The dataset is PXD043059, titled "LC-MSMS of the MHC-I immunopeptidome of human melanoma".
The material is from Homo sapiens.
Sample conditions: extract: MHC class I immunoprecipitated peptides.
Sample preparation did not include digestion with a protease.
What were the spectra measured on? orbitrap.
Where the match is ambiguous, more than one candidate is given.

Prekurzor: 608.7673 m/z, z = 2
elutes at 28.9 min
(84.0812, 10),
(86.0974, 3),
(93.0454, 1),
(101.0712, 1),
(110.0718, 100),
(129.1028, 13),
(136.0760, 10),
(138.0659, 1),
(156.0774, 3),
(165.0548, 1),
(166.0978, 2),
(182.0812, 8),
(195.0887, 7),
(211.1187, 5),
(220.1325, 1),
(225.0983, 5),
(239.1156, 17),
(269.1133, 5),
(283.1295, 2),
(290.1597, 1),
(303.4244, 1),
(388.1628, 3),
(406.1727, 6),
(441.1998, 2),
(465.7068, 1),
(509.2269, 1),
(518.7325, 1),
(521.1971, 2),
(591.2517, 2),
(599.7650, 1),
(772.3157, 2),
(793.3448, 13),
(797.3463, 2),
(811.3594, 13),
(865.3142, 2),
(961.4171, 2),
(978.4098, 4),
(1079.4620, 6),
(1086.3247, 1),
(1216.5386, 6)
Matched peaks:
182.0812,y1 +Y
269.1133,y2 +S
406.1727,y3 +H
521.1971,y4 +D
978.4098,y8
1079.4620,y9 +T
239.1156,b2 +HT
811.3594,b7
388.1628,y3-H2O
793.3448,b7-H2O
465.7068,b8-H2O++
509.2269,b9-H2O++
211.1187,a2
599.7650,precursor-H2O++
225.0983,internal HS
86.0974,immonium L/I
110.0718,immonium H
136.0760,immonium Y
Best match: HTLNETDHSY (high)
Monoisotopic mass: 1215.5156 Da; Explained intensity: 76%; Backbone bonds with an ion: 6 of 9; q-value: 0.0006; Protein match: Xin actin-binding repeat-containing protein 2 (XIRP2, A4UGR9); Organism: Homo sapiens